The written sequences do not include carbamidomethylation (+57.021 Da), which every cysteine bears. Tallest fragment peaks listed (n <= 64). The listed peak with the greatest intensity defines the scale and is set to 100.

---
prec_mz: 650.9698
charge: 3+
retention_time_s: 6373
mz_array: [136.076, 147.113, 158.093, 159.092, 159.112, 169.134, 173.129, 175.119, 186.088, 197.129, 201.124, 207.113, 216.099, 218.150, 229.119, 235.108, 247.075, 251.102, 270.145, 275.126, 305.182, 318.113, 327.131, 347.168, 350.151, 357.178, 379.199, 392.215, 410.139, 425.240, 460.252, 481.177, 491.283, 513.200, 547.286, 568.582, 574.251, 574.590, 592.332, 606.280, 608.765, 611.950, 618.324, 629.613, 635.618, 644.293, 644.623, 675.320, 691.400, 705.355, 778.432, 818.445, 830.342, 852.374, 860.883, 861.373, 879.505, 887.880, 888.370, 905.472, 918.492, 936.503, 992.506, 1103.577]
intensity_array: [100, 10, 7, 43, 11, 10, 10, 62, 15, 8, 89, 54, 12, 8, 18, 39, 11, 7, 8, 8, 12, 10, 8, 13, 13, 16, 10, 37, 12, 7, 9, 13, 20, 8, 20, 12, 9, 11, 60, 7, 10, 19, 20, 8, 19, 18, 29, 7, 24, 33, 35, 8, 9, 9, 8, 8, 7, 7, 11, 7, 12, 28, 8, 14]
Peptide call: YAMDYWGQGTSVTVSSAK - secure, 99%
Calculated monoisotopic mass: 1949.8829 Da
Mass error: +2.4 ppm
Backbone bonds with an ion: 11 of 17
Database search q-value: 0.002
Precursor neutral mass: 1949.888 Da
Termini: one end was not made by the enzyme
Order not fixed by the main ion series: Y1-A2, M3-D4, Y5-Q8, G9-T10
Fragment assignments: 136.08 Y immonium; 147.11 y1; 158.09 internal GQ-CO; 159.09 W immonium; 186.09 internal GQ; 201.12 y2-NH3; 207.11 a2; 218.15 y2; 235.11 b2; 247.08 internal MD; 305.18 y3; 318.11 internal AMD; 350.15 internal YW; 392.22 y4; 410.14 internal MDY; 481.18 b4; 491.28 y5; 592.33 y6; 691.40 y7; 778.43 y8; 918.49 y10-H2O; 936.50 y10; 1103.58 y12-H2O

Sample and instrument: The proteins underwent trypsin digestion. Fragment spectra were generated by HCD and measured on Q Exactive HF.